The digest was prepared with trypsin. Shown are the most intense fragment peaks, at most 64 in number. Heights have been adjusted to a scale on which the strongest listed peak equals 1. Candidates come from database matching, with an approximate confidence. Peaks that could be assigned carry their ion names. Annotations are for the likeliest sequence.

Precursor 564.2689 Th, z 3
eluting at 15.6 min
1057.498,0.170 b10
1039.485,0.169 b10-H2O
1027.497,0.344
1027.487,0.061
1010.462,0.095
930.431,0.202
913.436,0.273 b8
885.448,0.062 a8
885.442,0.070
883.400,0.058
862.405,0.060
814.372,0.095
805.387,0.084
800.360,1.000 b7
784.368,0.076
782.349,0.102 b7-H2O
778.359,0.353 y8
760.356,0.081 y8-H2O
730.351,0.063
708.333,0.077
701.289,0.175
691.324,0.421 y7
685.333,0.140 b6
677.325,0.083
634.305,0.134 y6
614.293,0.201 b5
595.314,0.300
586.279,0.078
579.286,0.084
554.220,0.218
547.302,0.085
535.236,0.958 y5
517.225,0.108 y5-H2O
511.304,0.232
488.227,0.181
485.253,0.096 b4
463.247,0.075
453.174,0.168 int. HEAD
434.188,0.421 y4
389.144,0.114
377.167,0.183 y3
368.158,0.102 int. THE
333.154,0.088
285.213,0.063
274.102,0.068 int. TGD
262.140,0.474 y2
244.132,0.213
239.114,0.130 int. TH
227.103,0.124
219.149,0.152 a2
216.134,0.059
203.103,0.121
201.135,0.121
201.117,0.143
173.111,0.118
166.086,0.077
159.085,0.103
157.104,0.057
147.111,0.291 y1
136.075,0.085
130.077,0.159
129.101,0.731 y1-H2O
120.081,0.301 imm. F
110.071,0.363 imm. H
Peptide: VFTHEADLSGVTGDN(deam)K
Estimated confidence: high, 99%
Modifications: deamidation on N15
Chemical formula: C72H111N19O28
Calculated monoisotopic mass: 1689.7846 Da
Matched intensity: 63%
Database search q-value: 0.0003
Observed mass: 1689.785 Da